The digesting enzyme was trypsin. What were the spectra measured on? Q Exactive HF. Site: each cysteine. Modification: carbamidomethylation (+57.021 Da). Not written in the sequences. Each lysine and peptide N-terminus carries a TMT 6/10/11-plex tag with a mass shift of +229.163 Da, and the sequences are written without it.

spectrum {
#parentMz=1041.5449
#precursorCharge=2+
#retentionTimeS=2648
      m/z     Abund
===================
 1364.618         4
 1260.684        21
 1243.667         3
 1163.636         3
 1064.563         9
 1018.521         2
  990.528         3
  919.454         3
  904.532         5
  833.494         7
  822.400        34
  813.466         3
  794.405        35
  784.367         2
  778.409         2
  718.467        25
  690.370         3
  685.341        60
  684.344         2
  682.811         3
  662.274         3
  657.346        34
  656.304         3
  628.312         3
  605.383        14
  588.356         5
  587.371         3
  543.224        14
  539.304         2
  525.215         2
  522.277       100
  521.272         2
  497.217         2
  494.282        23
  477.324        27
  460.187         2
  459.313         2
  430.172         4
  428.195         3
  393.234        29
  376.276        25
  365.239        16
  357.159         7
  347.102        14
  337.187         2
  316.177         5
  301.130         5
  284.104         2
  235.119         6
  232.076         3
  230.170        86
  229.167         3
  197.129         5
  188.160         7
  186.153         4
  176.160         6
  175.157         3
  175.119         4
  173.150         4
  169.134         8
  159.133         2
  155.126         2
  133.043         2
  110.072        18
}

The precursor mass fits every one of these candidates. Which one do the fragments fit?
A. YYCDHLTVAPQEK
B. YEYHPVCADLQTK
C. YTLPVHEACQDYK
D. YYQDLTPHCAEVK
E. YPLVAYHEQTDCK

Selected: B, YEYHPVCADLQTK. Counting the matched b and y ions gives 2 for A, 17 for B, 3 for C, 3 for D and 2 for E.

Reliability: very strong, 99%
Labelled peaks: 376.28 y(1) +K, 477.32 y(2) +T, 605.38 y(3) +Q, 718.47 y(4) +L, 833.49 y(5) +D, 904.53 y(6) +A, 1064.56 y(7) +C, 1163.64 y(8) +V, 1260.68 y(9) +P, 393.23 b(1) +Y, 522.28 b(2) +E, 685.34 b(3) +Y, 822.40 b(4) +H, 919.45 b(5) +P, 1018.52 b(6) +V, 1364.62 b(9) +CAD, 682.81 b(9)++, 459.31 y(2)-H2O, 587.37 y(3)-H2O, 588.36 y(3)-NH3, 1243.67 y(9)-NH3, 690.37 y(10)-H2O++, 365.24 a(1), 494.28 a(2), 657.35 a(3), 794.41 a(4), 990.53 a(6), 169.13 PV-CO internal, 197.13 PV internal, 232.08 CA internal, 235.12 HP internal, 301.13 YH internal, 347.10 CAD internal, 357.16 PVC internal, 428.20 PVCA internal, 430.17 EYH internal, 460.19 CADL internal, 543.22 PVCAD internal, 656.30 PVCADL internal, 110.07 immonium H, 133.04 immonium C(cam), 230.17 tag ion